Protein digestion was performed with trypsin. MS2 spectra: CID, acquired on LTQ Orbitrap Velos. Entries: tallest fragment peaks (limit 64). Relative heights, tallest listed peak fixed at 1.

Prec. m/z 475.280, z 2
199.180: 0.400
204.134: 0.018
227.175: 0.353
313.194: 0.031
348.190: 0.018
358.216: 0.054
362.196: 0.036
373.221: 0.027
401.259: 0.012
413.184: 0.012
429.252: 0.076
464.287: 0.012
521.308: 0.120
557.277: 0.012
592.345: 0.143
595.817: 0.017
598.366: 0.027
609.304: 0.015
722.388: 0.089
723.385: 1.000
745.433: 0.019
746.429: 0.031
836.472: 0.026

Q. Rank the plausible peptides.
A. IIMAGFLGK
Confidence: 0.99

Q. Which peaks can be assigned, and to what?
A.
| m/z | ion |
|---|---|
| 204.134 | y_2 |
| 464.287 | y_4 |
| 521.308 | y_5 |
| 592.345 | y_6 |
| 723.385 | y_7 |
| 362.196 | y_7^2 |
| 836.472 | y_8 |
| 227.175 | b_2 |
| 358.216 | b_3 |
| 429.252 | b_4 |
| 746.429 | b_7 |
| 199.180 | a_2 |
| 401.259 | a_4 |

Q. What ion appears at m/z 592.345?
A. That peak, m/z 592.345, is y_6: the last 6 residues (AGFLGK), charge 1+.

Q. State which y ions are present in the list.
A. y2, y4, y5, y6, y7 and y8.

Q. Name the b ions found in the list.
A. b2, b3, b4 and b7.

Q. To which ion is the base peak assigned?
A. The peak at m/z 723.385 comes from y_7, that is, the last 7 residues (MAGFLGK), charge 1+.